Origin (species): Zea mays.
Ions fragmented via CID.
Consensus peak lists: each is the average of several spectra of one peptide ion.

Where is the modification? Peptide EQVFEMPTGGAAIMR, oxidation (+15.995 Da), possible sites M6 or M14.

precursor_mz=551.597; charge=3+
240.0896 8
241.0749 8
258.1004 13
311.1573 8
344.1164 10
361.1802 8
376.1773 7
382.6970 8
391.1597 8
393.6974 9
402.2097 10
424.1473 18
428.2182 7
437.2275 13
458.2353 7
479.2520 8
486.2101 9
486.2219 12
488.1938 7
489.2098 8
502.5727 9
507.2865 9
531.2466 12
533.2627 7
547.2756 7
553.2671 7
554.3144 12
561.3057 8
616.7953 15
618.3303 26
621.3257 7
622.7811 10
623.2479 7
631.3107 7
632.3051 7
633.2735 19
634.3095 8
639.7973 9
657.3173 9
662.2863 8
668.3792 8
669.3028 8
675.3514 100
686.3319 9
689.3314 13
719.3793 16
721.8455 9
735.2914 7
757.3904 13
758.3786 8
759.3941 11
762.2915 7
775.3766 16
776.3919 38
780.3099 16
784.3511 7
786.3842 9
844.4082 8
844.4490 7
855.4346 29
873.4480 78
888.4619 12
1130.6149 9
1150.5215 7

The ions y7 at 675.3514, y8 at 776.3919 and y9 at 873.4480 fit M6 and not M14. Site assignment: M6 (EQVFEM[Oxidation]PTGGAAIMR).

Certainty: very strong, 99%
Assignments:
* 240.0896 = b2-H2O
* 241.0749 = b2-NH3
* 258.1004 = b2
* 376.1773 = int. VFE
* 402.2097 = y3-NH3
* 424.1473 = int. FEM[Oxidation]
* 428.2182 = y9-H2O 2+
* 437.2275 = y9 2+
* 486.2219 = b4-H2O
* 561.3057 = y5
* 618.3303 = y6
* 633.2735 = b5
* 639.7973 = y12-H2O 2+
* 675.3514 = y7
* 689.3314 = y13-H2O 2+
* 758.3786 = y8-H2O
* 762.2915 = b6-H2O
* 776.3919 = y8
* 780.3099 = b6
* 855.4346 = y9-H2O
* 873.4480 = y9